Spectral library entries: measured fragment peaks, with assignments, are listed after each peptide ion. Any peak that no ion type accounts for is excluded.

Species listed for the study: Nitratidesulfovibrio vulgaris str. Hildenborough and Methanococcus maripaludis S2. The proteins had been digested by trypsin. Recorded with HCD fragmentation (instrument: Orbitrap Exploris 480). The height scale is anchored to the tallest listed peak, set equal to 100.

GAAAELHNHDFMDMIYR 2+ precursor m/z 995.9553
110.072[26] = H immonium
175.120[42] = y1
200.104[24] = b3
252.110[17] = int(HN)
271.141[20] = b4
338.184[19] = y2
400.184[35] = b5
485.274[16] = a6
513.269[21] = b6
582.309[99] = y4
622.334[34] = a7
650.328[62] = b7
697.338[16] = y5
705.301[21] = b13++
731.310[15] = y11-NH3++
739.821[58] = y11++
740.322[61] = y11++ iso1
764.371[40] = b8
796.364[45] = y12++
796.865[49] = y12++ iso1
828.374[16] = y6
860.888[16] = y13++
861.386[19] = y13++ iso1
896.406[18] = y14++
896.907[23] = y14++ iso1
901.429[20] = b9
931.925[16] = y15++
932.425[21] = y15++ iso1
975.447[65] = y7
986.952[31] = prec-H2O++
987.445[100] = prec-NH3++
1016.458[30] = b10
1090.473[49] = y8
1227.533[78] = y9
1324.548[13] = y10-NH3
1341.577[94] = y10
1409.602[27] = b13
1478.638[51] = y11
Reliability: very high

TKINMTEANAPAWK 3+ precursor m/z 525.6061
102.055[17] = E immonium
104.053[19] = M immonium
129.102[51] = y1-H2O
130.086[5] = y1-NH3
147.113[14] = y1
158.093[6] = int(AN-CO)
159.092[16] = W immonium
169.098[8] = int(AP)
186.087[10] = int(AN)
228.135[6] = int(IN)
230.151[13] = b2
231.098[6] = int(TE)
251.145[17] = y4++
333.193[31] = y2
336.182[6] = b6-H2O++
355.178[12] = int(PAW)
404.230[16] = y3
440.254[7] = b4-NH3
457.280[12] = b4
501.283[100] = y4
571.293[6] = b5-NH3
572.321[33] = y5
588.318[16] = b5
669.339[10] = y6-NH3
671.353[8] = b6-H2O
686.363[42] = y6
689.367[10] = b6
740.374[11] = y7-NH3
757.401[35] = y7
800.397[6] = b7-H2O
818.410[20] = b7
869.422[9] = y8-NH3
886.445[19] = y8
889.444[12] = b8
987.487[6] = y9
1003.491[8] = b9
Reliability: very high

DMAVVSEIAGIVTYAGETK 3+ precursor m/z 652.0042
136.076[69] = Y immonium
143.118[32] = int(AV-CO)
147.113[15] = y1
171.113[16] = int(AV)
219.081[68] = a2
247.076[68] = b2
248.162[16] = y2
318.113[77] = b3
417.181[39] = b4
434.226[30] = y4
505.265[41] = y5
516.251[16] = b5
668.327[51] = y6
769.374[100] = y7
868.446[87] = y8
1038.552[54] = y10
1109.587[32] = y11
Reliability: very high

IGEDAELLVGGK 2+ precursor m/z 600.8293
102.056[12] = E immonium
129.103[12] = y1-H2O
143.118[7] = a2
147.114[4] = y1
159.077[4] = int(GE-CO)
171.114[28] = b2
187.072[8] = int(GE)
204.135[5] = y2
261.157[35] = y3
272.163[4] = a3
300.157[10] = b3
302.100[7] = int(GED)
316.116[5] = int(EDA)
360.226[29] = y4
373.138[5] = int(GEDA)
415.183[8] = b4
429.198[8] = int(DAEL)
473.310[23] = y5
586.394[23] = y6
615.265[11] = b6
700.354[4] = a7
715.440[24] = y7
728.351[13] = b7
786.476[26] = y8
901.503[40] = y9
1030.549[21] = y10
1069.563[6] = y11-H2O
1087.568[100] = y11
Reliability: very high

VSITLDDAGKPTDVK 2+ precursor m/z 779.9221
129.103[17] = y1-H2O
130.087[7] = y1-NH3
147.113[22] = y1
159.114[9] = a2
187.108[28] = b2
187.144[10] = int(IT-CO)
215.139[18] = int(IT)
246.182[51] = y2
282.182[33] = b3-H2O
284.160[10] = int(SIT-H2O)
302.173[10] = int(SIT)
330.167[8] = int(TLD)
383.229[33] = b4-H2O
401.240[31] = b4
413.204[8] = int(PTDV)
496.316[7] = b5-H2O
523.265[11] = y10++
541.298[8] = y5-H2O
559.309[83] = y5
579.805[16] = y11++
630.328[63] = y12++
686.873[33] = y13++
730.385[31] = y14++
744.425[37] = y7
770.919[16] = prec-H2O++
815.465[35] = y8
930.492[42] = y9
1027.512[10] = y10-H2O
1045.519[100] = y10
1158.599[57] = y11
1241.647[8] = y12-H2O
1259.650[74] = y12
1313.655[28] = b13
1372.743[10] = y13
Reliability: very high